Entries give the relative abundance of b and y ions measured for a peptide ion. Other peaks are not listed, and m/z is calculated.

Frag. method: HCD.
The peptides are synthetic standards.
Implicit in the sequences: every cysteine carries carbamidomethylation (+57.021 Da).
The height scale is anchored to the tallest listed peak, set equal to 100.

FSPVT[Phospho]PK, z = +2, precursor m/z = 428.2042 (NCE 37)
147.113	37	y1
235.108	18	b2
244.166	100	y2
311.154	34	y5^2
425.180	11	y3
524.248	13	y4
621.301	30	y5
708.333	4	y6

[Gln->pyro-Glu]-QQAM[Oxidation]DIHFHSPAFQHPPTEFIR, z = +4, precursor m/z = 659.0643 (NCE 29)
175.119	6	y1
240.098	34	b2
311.135	25	b3
381.711	10	y6^2
430.237	100	y7^2
435.271	3	y3
458.170	6	b4
480.586	10	y12^3
498.767	7	y8^2
509.597	3	y13^3
554.237	9	b9^2
555.283	3	y14^3
564.314	1	y4
573.197	10	b5
592.263	2	b15^3
597.753	10	b10^2
604.306	4	y15^3
636.330	6	y10^2
649.992	17	y16^3
665.362	4	y5
671.849	5	y11^2
681.798	3	b12^2
687.687	6	y17^3
720.375	40	y12^2
726.029	20	y18^3
755.333	4	b13^2
762.414	26	y6
763.891	16	y13^2
775.041	9	y19^3
798.720	12	y20^3
819.362	7	b14^2
820.379	3	b21^3
832.421	8	y14^2
859.467	50	y7
887.891	4	b15^2
905.955	5	y15^2
970.409	2	b8
974.484	1	y16^2
996.526	5	y8
1107.468	1	b9
1194.500	2	b10

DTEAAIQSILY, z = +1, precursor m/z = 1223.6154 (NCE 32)
217.082	8	b2
295.165	3	y2
346.124	16	b3
417.162	47	b4
488.199	100	b5
601.283	27	b6
729.341	2	b7
816.373	4	b8

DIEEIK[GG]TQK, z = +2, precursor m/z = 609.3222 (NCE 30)
147.113	23	y1
229.118	52	b2
275.171	8	y2
358.161	33	b3
376.219	36	y3
472.240	5	b7^2
487.203	24	b4
495.267	10	y7^2
618.357	53	y4
731.441	52	y5
860.484	70	y6
989.526	100	y7

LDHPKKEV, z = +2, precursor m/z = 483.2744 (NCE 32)
118.086	8	y1
229.118	42	b2
247.129	3	y2
300.689	3	y5^2
360.214	22	b6^2
366.177	55	b3
369.219	100	y6^2
375.224	30	y3
424.735	27	b7^2
426.732	29	y7^2
503.319	16	y4
591.325	7	b5
600.372	94	y5
719.420	17	b6
737.430	11	y6
848.462	5	b7
852.457	6	y7

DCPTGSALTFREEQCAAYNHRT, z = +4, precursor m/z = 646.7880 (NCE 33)
120.066	15	y1
276.065	78	b2
276.167	6	y2
345.670	7	y5^2
381.188	6	y6^2
413.226	12	y3
416.707	4	y7^2
527.268	28	y4
560.751	3	y9^2
656.311	7	y16^3
690.332	39	y5
704.329	19	y18^3
738.012	12	y19^3
761.369	33	y6
767.844	6	y12^2
770.362	53	y20^3
832.406	20	y7
841.379	21	y13^2
891.902	52	y14^2
948.445	37	y15^2
983.963	27	y16^2
992.437	9	y8
1027.479	19	y17^2
1055.990	100	y18^2
1106.514	83	y19^2